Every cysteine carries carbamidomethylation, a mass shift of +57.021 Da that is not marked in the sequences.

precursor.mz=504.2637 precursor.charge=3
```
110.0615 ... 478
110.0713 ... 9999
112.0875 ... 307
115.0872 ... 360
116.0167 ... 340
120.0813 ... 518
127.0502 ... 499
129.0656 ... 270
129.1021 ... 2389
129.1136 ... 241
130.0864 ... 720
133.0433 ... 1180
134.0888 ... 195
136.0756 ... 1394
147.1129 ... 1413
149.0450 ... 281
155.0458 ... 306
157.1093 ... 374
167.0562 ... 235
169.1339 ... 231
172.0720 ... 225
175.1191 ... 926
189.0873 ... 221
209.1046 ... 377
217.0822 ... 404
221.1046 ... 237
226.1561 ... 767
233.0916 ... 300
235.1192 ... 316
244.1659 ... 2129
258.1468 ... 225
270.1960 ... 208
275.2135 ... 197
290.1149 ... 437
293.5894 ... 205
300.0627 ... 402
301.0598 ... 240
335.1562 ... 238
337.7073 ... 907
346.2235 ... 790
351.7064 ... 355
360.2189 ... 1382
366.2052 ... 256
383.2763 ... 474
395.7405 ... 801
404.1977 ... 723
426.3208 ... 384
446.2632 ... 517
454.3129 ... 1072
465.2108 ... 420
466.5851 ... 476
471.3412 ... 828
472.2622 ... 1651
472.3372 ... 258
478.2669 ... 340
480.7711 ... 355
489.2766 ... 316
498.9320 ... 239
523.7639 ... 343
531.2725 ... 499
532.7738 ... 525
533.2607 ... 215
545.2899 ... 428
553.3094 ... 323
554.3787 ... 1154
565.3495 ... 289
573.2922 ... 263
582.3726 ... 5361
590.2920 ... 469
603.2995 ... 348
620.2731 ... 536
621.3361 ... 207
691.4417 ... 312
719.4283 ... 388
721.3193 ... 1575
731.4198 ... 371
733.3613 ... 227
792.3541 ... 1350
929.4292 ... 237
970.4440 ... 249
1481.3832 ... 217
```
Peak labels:
110.0713 → imm. H
582.3726 → b5
129.1021 → y1-H2O
244.1659 → y2
721.3193 → y6
147.1129 → y1
360.2189 → b6^2+
792.3541 → y7
133.0433 → imm. C(cam)
554.3787 → a5
454.3129 → b4
395.7405 → b7^2+
226.1561 → y2-H2O
404.1977 → y3
130.0864 → y1-NH3
620.2731 → y5
446.2632 → b8^2+
383.2763 → b3
545.2899 → b10-H2O^2+
465.2108 → y8^2+
217.0822 → internal-SE
719.4283 → b6
426.3208 → a4
209.1046 → internal-HA
351.7064 → b6-NH3^2+
480.7711 → b9-H2O^2+
691.4417 → a6
112.0875 → imm. R-NH3
565.3495 → b5-NH3
129.1136 → a1
929.4292 → y8
189.0873 → internal-TS
270.1960 → b2
Plausible peptides:
  RLLAQHATSECPK (prob. 0.99)
Theoretical neutral mass: 1509.7722 Da
Mass error: -1.9 ppm
Share of listed intensity explained: 66%
Protein: TNF receptor-associated factor 4 (TRAF4, Q9BUZ4)
Taxon: Homo sapiens
Order taken from the database: R1-L2, S9-E10

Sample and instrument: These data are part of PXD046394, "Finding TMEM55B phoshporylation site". Sample origin: Homo sapiens. The sample: strain: U2OS; material: cells; genotype: TMEM55B wild type-GFP expression (adenovirus); treatment: sodium arsenite; dose: 300 µM; time: 2 h; extract: GFP pull-down, gel band, chymotrypsin digest. The instrument was Orbitrap Fusion Lumos, and the fragmentation method was HCD.